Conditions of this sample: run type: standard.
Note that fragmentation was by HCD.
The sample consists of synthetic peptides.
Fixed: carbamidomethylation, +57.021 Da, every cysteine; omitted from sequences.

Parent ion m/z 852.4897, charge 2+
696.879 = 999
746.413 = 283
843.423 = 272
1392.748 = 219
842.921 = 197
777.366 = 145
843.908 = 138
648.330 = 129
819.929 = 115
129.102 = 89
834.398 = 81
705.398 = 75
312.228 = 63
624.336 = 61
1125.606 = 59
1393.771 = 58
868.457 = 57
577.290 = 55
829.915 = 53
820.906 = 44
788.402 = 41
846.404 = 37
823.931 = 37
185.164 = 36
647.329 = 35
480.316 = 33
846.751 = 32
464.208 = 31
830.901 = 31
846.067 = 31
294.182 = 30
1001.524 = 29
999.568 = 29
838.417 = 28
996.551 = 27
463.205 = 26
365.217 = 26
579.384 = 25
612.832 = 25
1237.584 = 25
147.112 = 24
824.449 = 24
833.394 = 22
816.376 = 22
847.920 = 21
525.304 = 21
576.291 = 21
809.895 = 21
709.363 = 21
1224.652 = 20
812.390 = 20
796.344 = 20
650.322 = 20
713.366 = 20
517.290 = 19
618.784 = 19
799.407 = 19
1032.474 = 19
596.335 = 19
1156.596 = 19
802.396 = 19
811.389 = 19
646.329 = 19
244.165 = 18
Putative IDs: {"LVVPAVEKYPSGVAFK": "99%"}
Elemental formula: C82H130N18O21
Monoisotopic mass: 1702.9658 Da
Error: -0.6 ppm
Intensity explained: 51%
Bonds covered: 10 of 15
Measured neutral mass: 1702.965 Da
Identified fragments:
ion	m/z
y1-H2O	129.102
y1	147.112
a2	185.164
y2	294.182
b3	312.228
y3	365.217
b5	480.316
internal-PAVEK	525.304
b6	579.384
y11++	612.832
y13++	696.879
y7	705.398
y14++	746.413
y8	868.457
y9	996.551
b9	999.568
y10	1125.606
y11	1224.652
y13	1392.748
b14-NH3	1393.771